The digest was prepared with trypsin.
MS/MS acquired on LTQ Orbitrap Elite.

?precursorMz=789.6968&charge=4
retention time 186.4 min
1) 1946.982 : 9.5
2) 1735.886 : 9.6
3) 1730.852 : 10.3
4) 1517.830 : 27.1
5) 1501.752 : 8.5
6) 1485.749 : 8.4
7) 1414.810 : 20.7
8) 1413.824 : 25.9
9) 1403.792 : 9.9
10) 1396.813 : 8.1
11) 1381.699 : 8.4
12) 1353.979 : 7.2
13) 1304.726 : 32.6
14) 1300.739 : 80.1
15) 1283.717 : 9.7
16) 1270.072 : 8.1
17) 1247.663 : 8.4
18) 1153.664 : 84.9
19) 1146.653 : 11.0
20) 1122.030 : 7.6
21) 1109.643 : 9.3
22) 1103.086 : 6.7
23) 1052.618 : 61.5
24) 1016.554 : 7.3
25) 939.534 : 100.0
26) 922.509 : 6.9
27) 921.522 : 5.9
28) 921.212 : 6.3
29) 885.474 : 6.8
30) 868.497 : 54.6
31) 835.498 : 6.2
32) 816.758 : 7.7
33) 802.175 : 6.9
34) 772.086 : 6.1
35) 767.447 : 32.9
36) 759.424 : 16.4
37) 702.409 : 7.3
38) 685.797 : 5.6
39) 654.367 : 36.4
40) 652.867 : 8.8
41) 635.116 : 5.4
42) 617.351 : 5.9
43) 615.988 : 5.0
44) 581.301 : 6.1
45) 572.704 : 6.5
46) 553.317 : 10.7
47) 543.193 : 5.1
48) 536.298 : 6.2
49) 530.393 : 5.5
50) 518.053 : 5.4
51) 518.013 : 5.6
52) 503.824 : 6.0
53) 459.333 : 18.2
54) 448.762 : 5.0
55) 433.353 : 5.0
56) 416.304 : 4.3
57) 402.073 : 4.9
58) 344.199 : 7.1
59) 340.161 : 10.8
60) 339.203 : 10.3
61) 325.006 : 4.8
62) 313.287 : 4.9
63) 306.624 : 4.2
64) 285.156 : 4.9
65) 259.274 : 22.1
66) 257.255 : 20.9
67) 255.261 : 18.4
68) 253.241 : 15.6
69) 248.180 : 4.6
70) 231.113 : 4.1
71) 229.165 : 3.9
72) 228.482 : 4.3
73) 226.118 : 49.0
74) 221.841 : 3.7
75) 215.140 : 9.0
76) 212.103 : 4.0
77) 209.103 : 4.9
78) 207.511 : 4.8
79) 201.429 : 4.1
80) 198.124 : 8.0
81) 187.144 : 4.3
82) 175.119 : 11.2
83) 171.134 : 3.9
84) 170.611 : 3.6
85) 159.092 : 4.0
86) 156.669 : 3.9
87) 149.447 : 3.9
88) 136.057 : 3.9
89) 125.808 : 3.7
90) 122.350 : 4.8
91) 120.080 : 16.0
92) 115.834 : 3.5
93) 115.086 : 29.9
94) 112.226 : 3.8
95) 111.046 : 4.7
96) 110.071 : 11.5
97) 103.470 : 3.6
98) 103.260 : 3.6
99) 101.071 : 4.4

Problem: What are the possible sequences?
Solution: (tmt)-MK(tmt)EDALSAVNPQLFTIATLTGHAIR (high, 99%)

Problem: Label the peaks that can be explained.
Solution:
y1: 175.119
y5: 553.317
y6: 654.367
y7: 767.447
y8: 868.497
y9: 939.534
y10: 1052.618
y11: 1153.664
y12: 1300.739
y13: 1413.824
b6: 1146.653
b7 2+: 617.351
b8: 1304.726
b8 2+: 652.867
b9: 1403.792
b9 2+: 702.409
b10: 1517.830
b10 2+: 759.424
y5-NH3: 536.298
y9-H2O: 921.522
y9-NH3: 922.509
y12-NH3: 1283.717
y13-NH3: 1396.813
b5-NH3: 1016.554
internal TI-CO: 187.144
internal PQ-CO: 198.124
internal HA: 209.103
internal NP: 212.103
internal TI: 215.140
internal PQ: 226.118
internal AVN: 285.156
internal PQL: 339.203
internal NPQ: 340.161
immonium Q: 101.071
immonium H: 110.071
immonium F: 120.080

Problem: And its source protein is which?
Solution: Leucyl aminopeptidase (MGAL_10B063438, A0A8B6EFR5), residues 363 to 387.

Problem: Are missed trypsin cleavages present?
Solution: The sequence shows 1: after K2.